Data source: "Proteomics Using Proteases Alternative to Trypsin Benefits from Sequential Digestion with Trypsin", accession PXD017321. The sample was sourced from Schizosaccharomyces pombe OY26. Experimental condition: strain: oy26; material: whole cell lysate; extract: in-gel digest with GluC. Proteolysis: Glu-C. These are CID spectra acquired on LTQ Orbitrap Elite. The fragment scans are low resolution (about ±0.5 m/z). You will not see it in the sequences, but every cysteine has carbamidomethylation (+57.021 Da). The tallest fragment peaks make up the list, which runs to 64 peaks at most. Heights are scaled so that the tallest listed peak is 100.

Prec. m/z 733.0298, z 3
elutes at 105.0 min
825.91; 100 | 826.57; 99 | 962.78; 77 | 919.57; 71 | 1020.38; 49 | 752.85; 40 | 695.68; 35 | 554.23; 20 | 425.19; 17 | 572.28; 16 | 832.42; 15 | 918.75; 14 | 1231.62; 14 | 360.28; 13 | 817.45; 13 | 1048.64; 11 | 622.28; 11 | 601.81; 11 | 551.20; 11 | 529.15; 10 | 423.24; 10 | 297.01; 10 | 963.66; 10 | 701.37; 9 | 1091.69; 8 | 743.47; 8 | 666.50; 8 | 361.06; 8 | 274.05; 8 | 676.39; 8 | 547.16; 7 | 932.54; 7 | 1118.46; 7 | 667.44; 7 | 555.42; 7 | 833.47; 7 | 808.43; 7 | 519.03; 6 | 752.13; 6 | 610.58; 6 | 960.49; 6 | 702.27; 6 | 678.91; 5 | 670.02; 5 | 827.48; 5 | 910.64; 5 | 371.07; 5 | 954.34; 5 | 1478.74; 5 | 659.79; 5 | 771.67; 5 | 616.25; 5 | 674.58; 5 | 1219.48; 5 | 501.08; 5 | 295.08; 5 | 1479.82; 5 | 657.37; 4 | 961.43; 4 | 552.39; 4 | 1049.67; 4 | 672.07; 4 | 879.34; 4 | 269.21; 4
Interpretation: TGDSWFNGLQMKLPAGAKFE
Estimated probability: 0.99
Formula: C100H149N25O29S; Matched intensity: 55%; Backbone bonds with an ion: 15 of 19; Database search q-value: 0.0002; Protein match: Probable pyruvate decarboxylase Pdc101 (pdc101, Q92345); Species: Schizosaccharomyces pombe; Precursor neutral mass: 2196.068 Da
Assignments: 274.05 = b3, 295.08 = y2, 360.28 = y7^2, 423.24 = y3, 529.15 = b5-18, 547.16 = b5, 551.20 = y5, 552.39 = y5 13C, 554.23 = b10^2, 601.81 = y11-17^2 or y11-18^2, 622.28 = y6, 695.68 = y13^2, 701.37 = y7-18, 743.47 = y14-18^2, 752.85 = y14^2, 808.43 = b7, 825.91 = y15^2, 832.42 = y8, 833.47 = y8 13C, 918.75 = y16^2, 960.49 = y9, 962.78 = y17^2, 1020.38 = y18^2, 1048.64 = y19^2, 1091.69 = y10, 1478.74 = b13, 1479.82 = b13 13C